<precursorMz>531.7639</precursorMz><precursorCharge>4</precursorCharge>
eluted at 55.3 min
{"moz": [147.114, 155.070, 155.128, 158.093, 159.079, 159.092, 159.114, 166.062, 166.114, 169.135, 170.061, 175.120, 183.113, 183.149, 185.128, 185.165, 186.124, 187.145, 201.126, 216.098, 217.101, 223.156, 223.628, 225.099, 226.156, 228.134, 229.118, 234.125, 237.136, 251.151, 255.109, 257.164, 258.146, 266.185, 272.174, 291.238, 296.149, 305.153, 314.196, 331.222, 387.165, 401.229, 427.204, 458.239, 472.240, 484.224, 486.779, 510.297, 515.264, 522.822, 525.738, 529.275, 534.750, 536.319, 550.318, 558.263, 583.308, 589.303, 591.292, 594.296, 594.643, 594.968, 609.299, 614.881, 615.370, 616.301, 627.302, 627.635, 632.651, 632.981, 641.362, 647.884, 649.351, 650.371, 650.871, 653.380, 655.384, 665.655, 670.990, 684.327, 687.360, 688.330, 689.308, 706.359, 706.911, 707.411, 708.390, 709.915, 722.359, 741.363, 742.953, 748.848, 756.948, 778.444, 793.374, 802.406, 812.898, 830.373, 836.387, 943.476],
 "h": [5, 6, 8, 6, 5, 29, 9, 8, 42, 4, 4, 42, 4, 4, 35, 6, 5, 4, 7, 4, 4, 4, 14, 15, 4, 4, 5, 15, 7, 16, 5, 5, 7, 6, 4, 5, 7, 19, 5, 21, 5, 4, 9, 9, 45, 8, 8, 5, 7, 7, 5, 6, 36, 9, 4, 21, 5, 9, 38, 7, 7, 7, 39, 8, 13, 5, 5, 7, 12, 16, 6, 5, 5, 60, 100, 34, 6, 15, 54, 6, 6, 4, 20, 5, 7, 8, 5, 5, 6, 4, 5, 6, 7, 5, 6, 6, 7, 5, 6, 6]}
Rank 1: IDDRKEWLTNFMEDRR
Probability: 0.99
Calculated monoisotopic mass: 2123.0218 Da; Precursor error: +2.2 ppm; Stretches of unproven order: F11-E13
Matched peaks: 670.99 y15³⁺; 472.24 b7²⁺; 166.11 y2²⁺; 175.12 y1; 591.29 y9²⁺; 534.75 y8²⁺; 159.09 imm W; 558.26 y4-NH3; 331.22 y2; 689.31 y5-NH3; 632.98 y14³⁺ 13C; 223.63 y3²⁺; 632.65 y14³⁺; 427.20 y6²⁺; 484.22 y7²⁺; 812.90 y12²⁺; 594.30 y13³⁺; 201.13 a2; 515.26 internal-WLTN; 943.48 b7; 529.28 internal-DRKE; 836.39 y6-NH3; 158.09 y1-NH3; 748.85 y11²⁺; 684.33 y10²⁺; 314.20 y2-NH3; 387.17 internal-DDR; 229.12 b2; 525.74 y8-H2O²⁺; 688.33 y5-H2O

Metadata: The sample was prepared from Homo sapiens. The sample: material: cultured colon cancer cells; method: Q Exactive LC-MS/MS. Method used for fragmentation: HCD.